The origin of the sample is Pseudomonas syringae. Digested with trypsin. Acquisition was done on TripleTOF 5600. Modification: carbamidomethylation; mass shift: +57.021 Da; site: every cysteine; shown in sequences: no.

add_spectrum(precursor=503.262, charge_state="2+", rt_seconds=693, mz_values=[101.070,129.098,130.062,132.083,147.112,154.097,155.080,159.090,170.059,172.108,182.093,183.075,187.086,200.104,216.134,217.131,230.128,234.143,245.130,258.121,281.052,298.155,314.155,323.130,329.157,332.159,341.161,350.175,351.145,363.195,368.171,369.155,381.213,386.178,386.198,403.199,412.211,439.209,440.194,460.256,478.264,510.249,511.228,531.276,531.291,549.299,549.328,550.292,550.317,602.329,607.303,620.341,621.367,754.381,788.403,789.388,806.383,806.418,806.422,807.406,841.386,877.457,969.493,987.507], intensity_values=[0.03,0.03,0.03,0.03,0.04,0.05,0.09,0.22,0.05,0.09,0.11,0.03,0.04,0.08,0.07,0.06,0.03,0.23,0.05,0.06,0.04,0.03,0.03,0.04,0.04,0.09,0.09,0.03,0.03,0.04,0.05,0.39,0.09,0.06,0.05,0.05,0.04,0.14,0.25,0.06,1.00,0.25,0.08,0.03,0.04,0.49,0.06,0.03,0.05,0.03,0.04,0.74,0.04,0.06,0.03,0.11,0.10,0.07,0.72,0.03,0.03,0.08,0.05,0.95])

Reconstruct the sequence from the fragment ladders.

Precursor record: m/z 503.262 | charge 2+ | neutral mass 1004.509 Da.

y-ion series, C-terminus onward, starting at 19.018 (water plus a proton):
y1 147.112: +128.094 = K
y2 234.143: +87.031 = S
y3 381.213: +147.070 = F
y4 478.264: +97.051 = P
y5 549.299: +71.035 = A
y6 620.341: +71.042 = A
y7 806.418: +186.077 = W
y8 877.457: +71.039 = A
Gap from the last y ion to MH+: 128.06 = Q

b ions in order from the N-terminus, measured from a proton (1.007):
b2 200.104: +199.097 = a gap that may be A + Q (this step gives no order)
b3 386.178: +186.074 = W

Sequence matched: QAWAAPFSK (theoretical mass 1004.508 Da).

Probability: 0.99
Assignments: 101.07 (a1), 147.11 (y1), 159.09 (imm(W)), 172.11 (a2), 182.09 (b2-H2O), 183.08 (b2-NH3), 200.10 (b2), 216.13 (y2-H2O), 230.13 (internal AW-CO), 234.14 (y2), 245.13 (internal PF), 258.12 (internal AW), 332.16 (internal PFS), 368.17 (b3-H2O), 369.16 (b3-NH3), 381.21 (y3), 386.18 (b3), 403.20 (internal APFS), 439.21 (b4-H2O), 440.19 (b4-NH3), 460.26 (y4-H2O), 478.26 (y4), 510.25 (b5-H2O), 511.23 (b5-NH3), 531.29 (y5-H2O), 549.30 (y5), 602.33 (y6-H2O), 607.30 (b6-H2O), 620.34 (y6), 788.40 (y7-H2O), 789.39 (y7-NH3), 806.42 (y7), 841.39 (b8-H2O), 877.46 (y8)